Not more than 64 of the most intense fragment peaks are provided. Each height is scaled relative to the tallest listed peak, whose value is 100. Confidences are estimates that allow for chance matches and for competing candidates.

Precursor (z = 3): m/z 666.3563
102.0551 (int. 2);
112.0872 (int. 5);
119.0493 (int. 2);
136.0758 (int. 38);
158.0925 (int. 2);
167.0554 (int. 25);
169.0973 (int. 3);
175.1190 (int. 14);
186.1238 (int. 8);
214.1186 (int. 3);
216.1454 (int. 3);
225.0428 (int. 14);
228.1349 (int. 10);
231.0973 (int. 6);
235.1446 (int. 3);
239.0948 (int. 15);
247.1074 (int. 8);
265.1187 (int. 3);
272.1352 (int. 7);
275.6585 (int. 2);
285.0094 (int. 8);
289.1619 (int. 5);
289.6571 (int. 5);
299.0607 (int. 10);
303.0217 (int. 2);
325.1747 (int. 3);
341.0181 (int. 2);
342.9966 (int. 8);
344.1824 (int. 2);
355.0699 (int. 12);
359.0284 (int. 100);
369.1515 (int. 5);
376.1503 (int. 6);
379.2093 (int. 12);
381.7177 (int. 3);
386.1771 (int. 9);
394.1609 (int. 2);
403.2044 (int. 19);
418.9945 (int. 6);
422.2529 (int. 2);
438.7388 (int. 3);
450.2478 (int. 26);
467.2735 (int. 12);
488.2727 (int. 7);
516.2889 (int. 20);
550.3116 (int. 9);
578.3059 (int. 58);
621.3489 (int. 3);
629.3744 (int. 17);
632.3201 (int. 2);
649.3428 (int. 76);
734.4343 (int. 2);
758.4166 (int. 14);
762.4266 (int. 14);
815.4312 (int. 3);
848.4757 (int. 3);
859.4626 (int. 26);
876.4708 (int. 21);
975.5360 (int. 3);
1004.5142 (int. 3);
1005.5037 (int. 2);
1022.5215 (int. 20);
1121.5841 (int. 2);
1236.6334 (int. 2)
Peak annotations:
* 175.1190 = y1 +R
* 289.1619 = y2 +N
* 403.2044 = y3 +N
* 516.2889 = y4 +L
* 629.3744 = y5 +L
* 758.4166 = y6 +E
* 859.4626 = y7 +T
* 1022.5215 = y8 +Y
* 216.1454 = b1 +[iTRAQ4plex]-A
* 379.2093 = b2 +Y
* 450.2478 = b3 +A
* 578.3059 = b4 +Q
* 649.3428 = b5 +A
* 762.4266 = b6 +L
* 876.4708 = b7 +N
* 975.5360 = b8 +V
* 158.0925 = y1-NH3
* 272.1352 = y2-NH3
* 386.1771 = y3-NH3
* 1004.5142 = y8-H2O
* 1005.5037 = y8-NH3
* 632.3201 = b5-NH3
* 422.2529 = a3
* 550.3116 = a4
* 621.3489 = a5
* 734.4343 = a6
* 848.4757 = a7
* 186.1238 = NV-CO internal
* 214.1186 = NV internal
* 228.1349 = LN internal
* 231.0973 = TE internal
* 247.1074 = YT-H2O internal
* 265.1187 = YT internal
* 344.1824 = TEL internal
* 376.1503 = YTE-H2O internal
* 394.1609 = YTE internal
* 102.0551 = imm E
* 112.0872 = imm R-NH3
* 136.0758 = imm Y
Assignment: [iTRAQ4plex]-AYAQALNVYTELLNNR - 99%
Elemental formula: C86[13C]3H141N24[15N]O27
Theoretical neutral mass: 1996.0500 Da
Precursor mass error: -1.5 ppm
Measured neutral mass: 1996.047 Da
Residues whose order the peaks leave open: none

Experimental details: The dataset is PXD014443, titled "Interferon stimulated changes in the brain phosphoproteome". The sample under study is from Mus musculus. Conditions of this sample: material: primary astrocytes; extract: singly phosphorylated peptides; fraction: 2. Proteolysis: trypsin. The instrument was Q Exactive.